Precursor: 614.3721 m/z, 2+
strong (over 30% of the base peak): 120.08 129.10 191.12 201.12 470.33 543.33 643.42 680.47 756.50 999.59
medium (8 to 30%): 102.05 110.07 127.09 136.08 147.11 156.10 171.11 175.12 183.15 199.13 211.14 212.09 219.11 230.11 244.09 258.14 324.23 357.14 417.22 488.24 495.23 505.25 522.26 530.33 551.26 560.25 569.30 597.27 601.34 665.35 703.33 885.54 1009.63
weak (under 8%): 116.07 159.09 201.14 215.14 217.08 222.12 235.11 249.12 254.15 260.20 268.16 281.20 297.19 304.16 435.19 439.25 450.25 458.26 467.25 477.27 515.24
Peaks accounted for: y1 = 147.11, y2 = 260.20, y4 = 470.33, y6 = 680.47, y9 = 1009.63, b2 = 219.11, b4 = 435.19, y1-H2O = 129.10, a2 = 191.12, internal LPL = 324.23, imm(E) = 102.05, imm(F) = 120.08
Peptide call: AFESLPLPILK (prob. 98%)
Modified residues: none
Molecular formula: C60H98N12O15
Mass error: +1.8 ppm
Matched intensity: 37%
Bond coverage: 6 of 10

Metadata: enzyme=trypsin.